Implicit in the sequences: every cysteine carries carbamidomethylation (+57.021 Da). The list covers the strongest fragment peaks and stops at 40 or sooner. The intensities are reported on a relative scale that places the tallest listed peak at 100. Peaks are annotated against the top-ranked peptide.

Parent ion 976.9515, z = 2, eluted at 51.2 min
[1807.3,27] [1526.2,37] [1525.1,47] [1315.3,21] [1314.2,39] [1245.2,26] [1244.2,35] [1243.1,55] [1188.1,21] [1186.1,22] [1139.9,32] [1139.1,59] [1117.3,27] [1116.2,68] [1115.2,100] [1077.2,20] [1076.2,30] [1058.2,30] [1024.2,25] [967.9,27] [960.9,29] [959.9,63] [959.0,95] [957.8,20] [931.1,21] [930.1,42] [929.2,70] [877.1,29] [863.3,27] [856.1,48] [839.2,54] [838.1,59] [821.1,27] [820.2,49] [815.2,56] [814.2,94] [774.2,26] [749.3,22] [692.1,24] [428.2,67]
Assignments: 428.2 (y4), 814.2 (y8), 929.2 (y9), 1058.2 (y10), 1115.2 (y11), 1186.1 (y12), 1243.1 (y13), 1314.2 (y14), 838.1 (b9), 1024.2 (b11), 1139.1 (b12), 1525.1 (b16), 692.1 (b7-H2O), 820.2 (b9-H2O), 877.1 (b10-H2O), 967.9 (precursor-H2O++), 815.2 (y8 M+1), 821.1 (b9-H2O M+1), 930.1 (y9 M+1), 1116.2 (y11 M+1), 1139.9 (b12 M+1), 1244.2 (y13 M+1), 1315.3 (y14 M+1), 1526.2 (b16 M+1)
Proposed sequence: GFAFSEAGAGEDPSSDPAIK - 90%
Modified residues: none
Formula: C85H125N21O32
Monoisotopic mass: 1951.8800 Da
Precursor error: +4.3 ppm
Intensity explained: 67%
Cleavages seen: 8 of 19
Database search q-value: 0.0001

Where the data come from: The digestion used trypsin. For these spectra the fragmentation method was CID. Fragment masses are of low resolution, good to about 0.5 m/z.